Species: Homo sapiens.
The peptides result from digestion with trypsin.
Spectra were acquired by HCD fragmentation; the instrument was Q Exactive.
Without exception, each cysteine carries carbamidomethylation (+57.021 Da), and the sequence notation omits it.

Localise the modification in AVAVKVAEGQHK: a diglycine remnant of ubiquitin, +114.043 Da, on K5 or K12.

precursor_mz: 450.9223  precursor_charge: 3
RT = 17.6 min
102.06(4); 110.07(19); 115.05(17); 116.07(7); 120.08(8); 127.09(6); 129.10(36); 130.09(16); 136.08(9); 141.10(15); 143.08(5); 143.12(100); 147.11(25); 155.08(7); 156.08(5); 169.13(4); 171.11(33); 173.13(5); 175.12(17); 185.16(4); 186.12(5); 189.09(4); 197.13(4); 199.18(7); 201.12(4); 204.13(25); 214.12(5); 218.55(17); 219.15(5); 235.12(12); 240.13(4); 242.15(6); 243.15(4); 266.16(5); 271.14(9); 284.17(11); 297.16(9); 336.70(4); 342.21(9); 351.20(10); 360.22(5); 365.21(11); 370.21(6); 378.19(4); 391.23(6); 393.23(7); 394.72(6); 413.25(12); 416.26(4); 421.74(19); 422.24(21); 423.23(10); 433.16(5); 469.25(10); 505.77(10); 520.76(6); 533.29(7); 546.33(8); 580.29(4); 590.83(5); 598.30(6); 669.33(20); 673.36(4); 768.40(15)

Agreement with y1 at 147.11, y6 at 669.33 and y7 at 768.40 is found for K5 but not for K12. The site is K5, and the peptide is written AVAVK[+114.0429]VAEGQHK.

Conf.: 0.99
What each peak is: 102.06 immonium E; 110.07 immonium H; 129.10 y1-H2O; 130.09 y1-NH3; 143.12 a2; 147.11 y1; 171.11 b2; 242.15 b3; 266.16 y2-H2O; 284.17 y2; 413.25 int(AVK[+114.0429]); 469.25 y4; 505.77 y8²⁺; 580.29 y5-H2O; 590.83 y10²⁺; 598.30 y5; 669.33 y6; 768.40 y7